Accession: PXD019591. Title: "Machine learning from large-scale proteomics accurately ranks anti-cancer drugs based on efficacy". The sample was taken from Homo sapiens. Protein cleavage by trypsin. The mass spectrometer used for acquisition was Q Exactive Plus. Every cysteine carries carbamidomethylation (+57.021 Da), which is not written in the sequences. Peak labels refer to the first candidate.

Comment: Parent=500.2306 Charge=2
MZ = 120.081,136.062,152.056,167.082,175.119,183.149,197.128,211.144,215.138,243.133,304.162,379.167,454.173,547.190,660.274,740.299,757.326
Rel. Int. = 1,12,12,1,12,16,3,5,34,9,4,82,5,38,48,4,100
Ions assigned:
- y1 +R, 175.119
- y2 +E, 304.162
- y3 +Y(ph), 547.190
- y4 +L, 660.274
- y5 +P, 757.326
- y5^2, 379.167
- b2 +LE, 243.133
- y5-NH3, 740.299
- a2, 215.138
- internal-PL-CO, 183.149
- internal-PL, 211.144
- internal-PLY(ph), 454.173
ID: LEPLY(ph)ER (almost certain, 99%)
Modified residues: phosphorylation on Y5
Molecular formula: C42H67N10O16P
Theoretical neutral mass: 998.4474 Da
Error: -0.8 ppm
Intensity explained: 92%
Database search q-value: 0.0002
Protein match: CCAAT/enhancer-binding protein alpha (CEBPA, P49715)
Location: 143-149
Species: Homo sapiens
Measured neutral mass: 998.447 Da